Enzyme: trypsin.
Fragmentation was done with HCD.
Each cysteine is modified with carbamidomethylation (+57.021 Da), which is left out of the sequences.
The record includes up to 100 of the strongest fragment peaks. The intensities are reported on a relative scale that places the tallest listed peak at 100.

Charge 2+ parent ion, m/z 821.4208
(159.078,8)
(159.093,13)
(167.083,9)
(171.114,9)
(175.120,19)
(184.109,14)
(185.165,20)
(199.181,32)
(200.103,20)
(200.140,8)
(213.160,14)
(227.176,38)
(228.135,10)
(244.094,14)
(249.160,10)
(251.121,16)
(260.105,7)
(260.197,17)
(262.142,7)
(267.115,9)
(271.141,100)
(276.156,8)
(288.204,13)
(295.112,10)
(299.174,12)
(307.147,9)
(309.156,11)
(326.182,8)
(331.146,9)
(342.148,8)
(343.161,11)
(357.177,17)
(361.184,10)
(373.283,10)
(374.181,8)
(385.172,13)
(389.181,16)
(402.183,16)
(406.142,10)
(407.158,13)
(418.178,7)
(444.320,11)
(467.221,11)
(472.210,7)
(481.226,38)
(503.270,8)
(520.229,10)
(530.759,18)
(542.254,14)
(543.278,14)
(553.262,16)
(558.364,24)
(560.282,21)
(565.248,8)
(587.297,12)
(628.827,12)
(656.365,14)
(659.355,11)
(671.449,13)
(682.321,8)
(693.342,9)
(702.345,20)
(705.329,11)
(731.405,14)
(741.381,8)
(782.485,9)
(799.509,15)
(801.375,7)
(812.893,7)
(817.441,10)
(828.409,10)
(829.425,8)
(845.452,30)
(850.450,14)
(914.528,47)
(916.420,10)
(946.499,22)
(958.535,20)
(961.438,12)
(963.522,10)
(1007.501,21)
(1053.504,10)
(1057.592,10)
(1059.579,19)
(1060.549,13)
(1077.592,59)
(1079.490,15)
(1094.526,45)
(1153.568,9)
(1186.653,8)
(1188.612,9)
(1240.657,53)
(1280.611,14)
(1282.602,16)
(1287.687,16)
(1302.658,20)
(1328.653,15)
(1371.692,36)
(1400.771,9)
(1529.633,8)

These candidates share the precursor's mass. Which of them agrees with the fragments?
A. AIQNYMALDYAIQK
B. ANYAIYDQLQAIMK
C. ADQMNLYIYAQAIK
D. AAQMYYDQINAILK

The peptide is AAQMYYDQINAILK (D). Ion types: b and y; matched: 0 for A, 1 for B, 1 for C and 13 for D.

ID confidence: near certain, 99%
Matched peaks: 260.197 y2 +LK, 373.283 y3 +I, 444.320 y4 +A, 558.364 y5 +N, 671.449 y6 +I, 799.509 y7 +Q, 914.528 y8 +D, 1077.592 y9 +Y, 1240.657 y10 +Y, 1371.692 y11 +M, 271.141 b3 +AAQ, 402.183 b4 +M, 565.248 b5 +Y, 782.485 y7-NH3, 1059.579 y9-H2O, 741.381 y12-H2O^2, 299.174 int. INA, 331.146 int. AQM, 357.177 int. DQI, 407.158 int. YDQ